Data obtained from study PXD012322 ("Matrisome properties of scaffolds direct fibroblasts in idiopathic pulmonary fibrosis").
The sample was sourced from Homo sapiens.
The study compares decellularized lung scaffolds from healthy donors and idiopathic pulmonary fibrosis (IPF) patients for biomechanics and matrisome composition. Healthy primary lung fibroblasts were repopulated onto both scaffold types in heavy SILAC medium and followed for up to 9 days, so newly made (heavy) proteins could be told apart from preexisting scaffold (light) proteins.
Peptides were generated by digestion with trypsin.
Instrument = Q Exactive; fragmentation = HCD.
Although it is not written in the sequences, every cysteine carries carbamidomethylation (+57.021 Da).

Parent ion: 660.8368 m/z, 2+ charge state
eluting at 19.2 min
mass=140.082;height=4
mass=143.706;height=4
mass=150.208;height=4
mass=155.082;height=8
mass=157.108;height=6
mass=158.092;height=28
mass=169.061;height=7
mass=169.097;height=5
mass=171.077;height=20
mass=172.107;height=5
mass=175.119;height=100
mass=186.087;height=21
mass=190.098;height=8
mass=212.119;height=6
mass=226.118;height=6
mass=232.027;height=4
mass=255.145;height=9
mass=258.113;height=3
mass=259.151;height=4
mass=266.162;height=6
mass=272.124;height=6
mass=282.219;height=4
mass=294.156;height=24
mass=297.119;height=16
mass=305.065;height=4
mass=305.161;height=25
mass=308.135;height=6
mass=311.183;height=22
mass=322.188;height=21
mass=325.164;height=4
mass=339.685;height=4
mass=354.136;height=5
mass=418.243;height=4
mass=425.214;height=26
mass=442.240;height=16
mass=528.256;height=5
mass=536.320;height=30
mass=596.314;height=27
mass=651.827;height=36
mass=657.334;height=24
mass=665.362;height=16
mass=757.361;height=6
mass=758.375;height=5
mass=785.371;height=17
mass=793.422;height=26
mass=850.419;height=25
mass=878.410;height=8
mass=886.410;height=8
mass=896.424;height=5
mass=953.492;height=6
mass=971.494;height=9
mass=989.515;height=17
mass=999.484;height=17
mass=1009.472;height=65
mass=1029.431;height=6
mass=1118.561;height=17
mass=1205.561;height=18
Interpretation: EGQGRQETLFR (99%)
Chemical formula: C55H89N19O19
Monoisotopic mass: 1319.6582 Da
Mass error: +0.6 ppm
Intensity explained: 50%
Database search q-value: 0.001
Observed mass: 1319.659 Da
Stretches of unproven order: G2-R5
Peaks accounted for:
y1-H2O: 157.108
y1-NH3: 158.092
b2-H2O: 169.061
y1: 175.119
GQ internal: 186.087
b3-H2O: 297.119
y2-NH3: 305.161
y2: 322.188
y3-NH3: 418.243
b5: 528.256
y4: 536.320
y10²⁺: 596.314
precursor-H2O²⁺: 651.827
y5: 665.362
y6: 793.422
b8: 886.410
a9: 971.494
y8-NH3: 989.515
b9: 999.484